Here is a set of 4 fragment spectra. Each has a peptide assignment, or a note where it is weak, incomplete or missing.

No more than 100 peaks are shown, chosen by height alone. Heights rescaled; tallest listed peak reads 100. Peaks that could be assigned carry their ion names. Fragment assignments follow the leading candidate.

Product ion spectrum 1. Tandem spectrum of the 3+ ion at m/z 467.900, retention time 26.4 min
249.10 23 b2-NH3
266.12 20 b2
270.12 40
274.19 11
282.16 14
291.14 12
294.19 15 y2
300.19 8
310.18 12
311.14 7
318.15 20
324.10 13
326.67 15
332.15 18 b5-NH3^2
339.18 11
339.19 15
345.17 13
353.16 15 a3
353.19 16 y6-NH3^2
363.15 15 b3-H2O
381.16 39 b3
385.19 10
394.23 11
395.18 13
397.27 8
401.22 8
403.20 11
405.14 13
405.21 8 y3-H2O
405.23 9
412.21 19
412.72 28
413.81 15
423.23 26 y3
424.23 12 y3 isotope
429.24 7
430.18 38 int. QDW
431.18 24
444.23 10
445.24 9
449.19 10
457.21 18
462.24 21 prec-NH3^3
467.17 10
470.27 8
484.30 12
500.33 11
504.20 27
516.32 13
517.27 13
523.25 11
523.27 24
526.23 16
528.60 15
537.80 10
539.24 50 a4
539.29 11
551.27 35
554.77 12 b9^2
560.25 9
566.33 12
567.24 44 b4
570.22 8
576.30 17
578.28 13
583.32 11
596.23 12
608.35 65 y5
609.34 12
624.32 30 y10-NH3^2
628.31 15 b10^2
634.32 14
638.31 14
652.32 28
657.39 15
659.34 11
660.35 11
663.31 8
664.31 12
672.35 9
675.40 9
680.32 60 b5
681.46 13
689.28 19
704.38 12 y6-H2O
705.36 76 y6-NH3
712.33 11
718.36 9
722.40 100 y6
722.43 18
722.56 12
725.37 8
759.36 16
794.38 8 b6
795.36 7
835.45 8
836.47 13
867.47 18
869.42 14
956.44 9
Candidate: HQDWLNGKEFK - 99%
Monoisotopic mass: 1400.6837 Da; Precursor neutral mass: 1400.678 Da; Termini: one end was not made by the enzyme

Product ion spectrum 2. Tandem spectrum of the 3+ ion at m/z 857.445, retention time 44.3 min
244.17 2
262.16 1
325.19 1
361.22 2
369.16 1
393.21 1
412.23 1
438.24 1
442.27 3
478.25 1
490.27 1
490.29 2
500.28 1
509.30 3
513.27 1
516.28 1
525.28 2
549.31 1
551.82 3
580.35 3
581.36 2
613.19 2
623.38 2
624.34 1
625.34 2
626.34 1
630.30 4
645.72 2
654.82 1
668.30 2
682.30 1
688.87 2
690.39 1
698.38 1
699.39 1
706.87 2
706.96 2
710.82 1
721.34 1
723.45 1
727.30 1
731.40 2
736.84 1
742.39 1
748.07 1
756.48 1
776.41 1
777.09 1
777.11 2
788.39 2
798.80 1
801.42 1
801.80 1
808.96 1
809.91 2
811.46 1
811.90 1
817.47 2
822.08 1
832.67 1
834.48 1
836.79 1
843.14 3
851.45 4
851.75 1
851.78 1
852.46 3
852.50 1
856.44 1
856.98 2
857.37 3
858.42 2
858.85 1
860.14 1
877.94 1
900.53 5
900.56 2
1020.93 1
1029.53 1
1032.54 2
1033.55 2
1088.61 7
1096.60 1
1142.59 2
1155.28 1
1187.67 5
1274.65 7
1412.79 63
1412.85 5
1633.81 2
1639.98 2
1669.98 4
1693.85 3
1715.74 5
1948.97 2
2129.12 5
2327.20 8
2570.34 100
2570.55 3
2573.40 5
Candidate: none found
Precursor neutral mass: 2569.313 Da

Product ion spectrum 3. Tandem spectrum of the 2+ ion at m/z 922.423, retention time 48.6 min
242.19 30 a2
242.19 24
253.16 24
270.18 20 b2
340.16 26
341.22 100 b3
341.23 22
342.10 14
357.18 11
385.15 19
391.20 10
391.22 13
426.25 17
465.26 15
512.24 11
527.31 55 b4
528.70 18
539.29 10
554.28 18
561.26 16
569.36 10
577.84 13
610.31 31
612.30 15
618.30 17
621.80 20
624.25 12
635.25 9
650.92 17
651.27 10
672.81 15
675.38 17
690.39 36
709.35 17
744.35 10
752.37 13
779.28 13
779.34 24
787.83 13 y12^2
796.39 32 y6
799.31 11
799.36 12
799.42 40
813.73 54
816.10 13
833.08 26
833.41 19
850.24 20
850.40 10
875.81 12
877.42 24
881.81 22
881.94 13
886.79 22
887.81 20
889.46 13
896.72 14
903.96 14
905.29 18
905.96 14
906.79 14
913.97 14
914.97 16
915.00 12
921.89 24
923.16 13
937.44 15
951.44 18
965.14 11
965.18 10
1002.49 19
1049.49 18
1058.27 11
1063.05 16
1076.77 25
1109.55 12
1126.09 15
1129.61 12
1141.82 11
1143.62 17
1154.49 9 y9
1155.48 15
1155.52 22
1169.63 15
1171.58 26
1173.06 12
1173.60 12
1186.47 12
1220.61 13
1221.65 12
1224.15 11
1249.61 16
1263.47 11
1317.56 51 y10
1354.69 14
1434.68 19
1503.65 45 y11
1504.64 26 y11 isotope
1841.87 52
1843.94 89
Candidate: [Carbamidomethyl]-VIAWYDNEWGYSQR - 40% / anything else - 60%
Precursor neutral mass: 1842.831 Da

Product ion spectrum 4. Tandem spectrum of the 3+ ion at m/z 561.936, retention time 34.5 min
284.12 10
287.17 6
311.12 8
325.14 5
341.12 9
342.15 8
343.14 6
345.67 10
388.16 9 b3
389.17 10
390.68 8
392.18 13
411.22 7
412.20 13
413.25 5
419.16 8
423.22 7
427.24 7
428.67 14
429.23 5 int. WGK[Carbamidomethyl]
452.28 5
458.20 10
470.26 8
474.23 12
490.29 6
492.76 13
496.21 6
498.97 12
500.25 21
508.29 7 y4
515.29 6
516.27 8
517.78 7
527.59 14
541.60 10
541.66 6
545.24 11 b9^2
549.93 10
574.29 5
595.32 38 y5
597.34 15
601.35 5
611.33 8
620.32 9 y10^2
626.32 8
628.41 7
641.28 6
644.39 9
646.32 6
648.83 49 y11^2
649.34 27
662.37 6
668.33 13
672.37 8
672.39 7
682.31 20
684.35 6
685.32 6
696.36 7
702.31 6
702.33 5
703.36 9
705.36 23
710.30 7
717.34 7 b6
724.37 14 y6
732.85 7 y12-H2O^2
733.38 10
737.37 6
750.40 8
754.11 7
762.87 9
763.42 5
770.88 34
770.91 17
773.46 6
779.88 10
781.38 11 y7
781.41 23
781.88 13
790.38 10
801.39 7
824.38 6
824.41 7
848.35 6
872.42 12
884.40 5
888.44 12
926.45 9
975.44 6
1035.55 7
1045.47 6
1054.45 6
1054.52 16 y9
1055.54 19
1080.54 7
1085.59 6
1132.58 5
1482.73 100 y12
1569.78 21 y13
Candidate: NSWGK[Carbamidomethyl]SWGESGYLR - 70% / anything else - 30%
Precursor neutral mass: 1682.786 Da

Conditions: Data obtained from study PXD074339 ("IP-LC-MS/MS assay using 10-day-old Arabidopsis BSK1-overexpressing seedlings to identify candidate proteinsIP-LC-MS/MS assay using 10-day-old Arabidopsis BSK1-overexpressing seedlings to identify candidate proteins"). Sample source (organism): Arabidopsis thaliana. Seedling proteins extracted in sucrose/Tris buffer, anti-GFP magnetic bead immunoprecipitation, DTT reduction, iodoacetamide alkylation, trypsin digestion; Easy-nLC 1200 coupled to timsTOF Pro LC-MS/MS. Recorded for this sample: material: seedlings; time: 10 days; extract: anti-GFP immunoprecipitation. For digestion, trypsin was used. Fragmentation was carried out by CID, with timsTOF Pro as the instrument.